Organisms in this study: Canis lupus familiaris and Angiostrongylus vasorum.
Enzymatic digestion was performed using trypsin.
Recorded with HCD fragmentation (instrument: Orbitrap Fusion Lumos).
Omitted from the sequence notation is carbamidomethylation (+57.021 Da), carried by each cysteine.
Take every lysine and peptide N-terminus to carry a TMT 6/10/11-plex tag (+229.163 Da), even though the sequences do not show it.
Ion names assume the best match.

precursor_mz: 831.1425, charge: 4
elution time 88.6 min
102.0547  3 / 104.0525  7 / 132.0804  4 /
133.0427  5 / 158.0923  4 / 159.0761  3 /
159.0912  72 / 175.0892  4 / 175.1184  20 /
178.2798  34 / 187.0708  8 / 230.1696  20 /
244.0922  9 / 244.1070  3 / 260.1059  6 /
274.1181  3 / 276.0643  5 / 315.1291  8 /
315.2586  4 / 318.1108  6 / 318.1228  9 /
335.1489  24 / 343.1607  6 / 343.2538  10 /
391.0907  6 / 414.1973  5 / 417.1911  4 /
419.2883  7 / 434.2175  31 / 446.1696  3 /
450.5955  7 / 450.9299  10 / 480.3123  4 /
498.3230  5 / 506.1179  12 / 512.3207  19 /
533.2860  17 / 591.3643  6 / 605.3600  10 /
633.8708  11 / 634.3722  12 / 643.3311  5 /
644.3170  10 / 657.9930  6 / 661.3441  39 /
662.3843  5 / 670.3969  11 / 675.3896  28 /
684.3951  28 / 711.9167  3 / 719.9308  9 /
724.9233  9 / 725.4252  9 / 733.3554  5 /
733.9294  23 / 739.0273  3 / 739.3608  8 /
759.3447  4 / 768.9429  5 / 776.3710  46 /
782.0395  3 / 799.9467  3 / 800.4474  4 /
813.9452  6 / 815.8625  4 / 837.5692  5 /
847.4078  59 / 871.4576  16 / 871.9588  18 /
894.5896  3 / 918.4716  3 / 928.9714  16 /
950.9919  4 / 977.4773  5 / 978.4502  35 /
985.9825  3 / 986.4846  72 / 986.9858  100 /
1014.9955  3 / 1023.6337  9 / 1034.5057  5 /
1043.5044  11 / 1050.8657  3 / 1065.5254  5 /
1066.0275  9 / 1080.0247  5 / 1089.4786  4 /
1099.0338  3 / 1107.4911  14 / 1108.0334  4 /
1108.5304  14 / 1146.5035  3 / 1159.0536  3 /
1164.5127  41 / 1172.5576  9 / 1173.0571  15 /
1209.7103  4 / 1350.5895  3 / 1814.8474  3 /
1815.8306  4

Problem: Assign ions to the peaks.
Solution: y1 at 175.1184, y2 at 335.1489, y3 at 434.2175, y4 at 533.2860, y5 at 661.3441, y6 at 776.3710, y7 at 847.4078, y8 at 978.4502, y9 at 1107.4911, y10 at 1164.5127, y11 at 1350.5895, b1 at 343.2538, b2 at 480.3123, b3 at 837.5692, b3^2 at 419.2883, b4 at 894.5896, b5 at 1023.6337, b5^2 at 512.3207, b6 at 1209.7103, b6^2 at 605.3600, b7^2 at 633.8708, b8^2 at 684.3951, b9^2 at 733.9294, b10^2 at 813.9452, b11^2 at 871.4576, b12^2 at 928.9714, b13^2 at 986.4846, b13^3 at 657.9930, b15^2 at 1108.0334, b15^3 at 739.0273, b16^2 at 1172.5576, b16^3 at 782.0395, y1-NH3 at 158.0923, y2-NH3 at 318.1228, y3-NH3 at 417.1911, y5-NH3 at 644.3170, y6-NH3 at 759.3447, y9-H2O at 1089.4786, y10-H2O at 1146.5035, b8-H2O^2 at 675.3896, b9-H2O^2 at 724.9233, b13-H2O^2 at 977.4773, b15-H2O^2 at 1099.0338, a1 at 315.2586, internal GT at 159.0761, internal GE at 187.0708, internal DQ at 244.0922, internal WG at 244.1070, internal VC at 260.1059, internal CD at 276.0643, internal ADQ at 315.1291, internal GEM at 318.1108, internal DQV at 343.1607, internal CDD at 391.0907, internal ADQV at 414.1973, internal MADQ at 446.1696, internal CDDD at 506.1179, E immonium at 102.0547, M immonium at 104.0525, C(cam) immonium at 133.0427, W immonium at 159.0912, whole tag at 230.1696, b7^2+i at 634.3722, b9-H2O^2+i at 725.4252, b15^3+i at 739.3608, b11^2+i at 871.9588, b13^2+i at 986.9858, b16^2+i at 1173.0571

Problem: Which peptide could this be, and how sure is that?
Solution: LHKGEWGTVCDDDWGEMADQVVCR, 99%

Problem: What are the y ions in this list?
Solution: y1, y2, y3, y4, y5, y6, y7, y8, y9, y10 and y11.

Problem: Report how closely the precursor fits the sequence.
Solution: -0.3 ppm, based on a calculated m/z of 831.1427.

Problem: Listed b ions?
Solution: b1, b2, b3, b4, b5, b6, b7, b8, b9, b10, b11, b12, b13, b15 and b16.

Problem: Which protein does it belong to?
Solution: Apoptosis inhibitor of macrophage (CD5L, W8VYQ1, Canis lupus), residues 252 to 275.